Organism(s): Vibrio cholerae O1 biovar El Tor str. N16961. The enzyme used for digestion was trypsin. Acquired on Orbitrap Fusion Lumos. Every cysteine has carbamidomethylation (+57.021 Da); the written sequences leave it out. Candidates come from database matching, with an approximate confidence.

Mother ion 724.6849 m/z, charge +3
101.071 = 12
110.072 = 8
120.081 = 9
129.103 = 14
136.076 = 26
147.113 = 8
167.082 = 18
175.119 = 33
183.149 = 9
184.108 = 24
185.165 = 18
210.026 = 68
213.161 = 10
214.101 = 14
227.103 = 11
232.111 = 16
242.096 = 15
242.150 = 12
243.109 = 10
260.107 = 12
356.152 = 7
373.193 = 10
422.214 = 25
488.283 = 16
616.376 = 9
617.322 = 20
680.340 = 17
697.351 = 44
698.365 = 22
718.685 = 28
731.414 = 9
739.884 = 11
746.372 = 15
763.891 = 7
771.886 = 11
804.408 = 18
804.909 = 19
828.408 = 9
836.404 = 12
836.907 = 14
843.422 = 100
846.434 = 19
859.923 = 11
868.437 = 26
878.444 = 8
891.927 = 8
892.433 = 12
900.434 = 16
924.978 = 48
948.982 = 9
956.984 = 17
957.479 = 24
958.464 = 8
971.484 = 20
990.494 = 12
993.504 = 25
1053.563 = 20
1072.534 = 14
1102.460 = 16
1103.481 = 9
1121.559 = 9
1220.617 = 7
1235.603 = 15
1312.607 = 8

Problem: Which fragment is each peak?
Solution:
y1+ +R 175.119
y4+ +LAE 488.283
y5+ +E 617.322
y6+ +E 746.372
y7+ +P 843.422
y7++ 422.214
y9+ +PL 1053.563
y12++ +GRE 698.365
y13++ +M(ox) 771.886
y14++ +E 836.404
y15++ +Q 900.434
y16++ +L 956.984
b2+ +QM 260.107
b3+ +L 373.193
y13-CH4SO++ 739.884
y14-CH4SO++ 804.408
y15-CH4SO++ 868.437
y15-NH3++ 891.927
y16-CH4SO++ 924.978
b2-H2O+ 242.096
b9-NH3+ 1102.460
b11-NH3+ 1312.607
a1+ 101.071
a2+ 232.111
precursor-H2O+++ 718.685
y14-CH4SO++ 13C 804.909
y14++ 13C 836.907
y15-NH3++ 13C 892.433
y16++ 13C 957.479

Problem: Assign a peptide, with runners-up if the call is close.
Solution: QMLQEM(ox)GREPLPEELAER (99%)
Probable co-eluting peptide: VLNQFDDAGIVTR (2+), giving b2+ 213.161, y6+ 616.376, y8+ 846.434, y9+ 993.504, y10+ 1121.559, y11+ 1235.603